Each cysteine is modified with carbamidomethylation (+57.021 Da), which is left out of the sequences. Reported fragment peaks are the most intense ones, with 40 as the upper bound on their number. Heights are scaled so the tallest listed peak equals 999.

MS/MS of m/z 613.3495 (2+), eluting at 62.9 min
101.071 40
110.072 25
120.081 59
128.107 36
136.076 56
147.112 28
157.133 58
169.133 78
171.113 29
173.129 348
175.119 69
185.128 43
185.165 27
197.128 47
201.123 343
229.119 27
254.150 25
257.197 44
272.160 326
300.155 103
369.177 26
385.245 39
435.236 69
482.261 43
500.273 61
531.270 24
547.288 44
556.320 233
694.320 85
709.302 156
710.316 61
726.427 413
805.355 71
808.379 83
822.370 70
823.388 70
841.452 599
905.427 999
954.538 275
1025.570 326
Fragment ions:
101.071 → immonium Q
157.133 → int(LA-CO)
173.129 → a2
175.119 → y1
185.128 → int(LA)
201.123 → b2
229.119 → int(LD)
254.150 → b3-H2O
272.160 → b3
300.155 → int(ALD)
385.245 → b4
482.261 → b5-H2O
500.273 → b5
556.320 → y5
726.427 → y7
841.452 → y8
954.538 → y9
1025.570 → y10
Call: SLALDLGPQGVR
ID confidence: 99%
Matched intensity: 61%
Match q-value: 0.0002
From protein: GH07691p (Dmel\CG31546, Q9VNF4)
Organism: Drosophila melanogaster
Observed mass: 1224.684 Da
Residues the ladder does not order: S1-L2, L6-G7, P8-V11
Likely also present: LGVNYM[Oxidation]QIPVNCPYR (3+), giving b2 171.113, y3 435.236, b5 547.288, b6 694.320, y6 808.379, y7 905.427

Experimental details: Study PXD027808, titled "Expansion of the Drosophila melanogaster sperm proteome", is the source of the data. Taxon: Drosophila melanogaster. Sample conditions: strain: w1118; material: sperm from seminal vesicles; time: 7 days old; medium: cornmeal medium. The digestion used trypsin. The spectra were recorded on Q Exactive.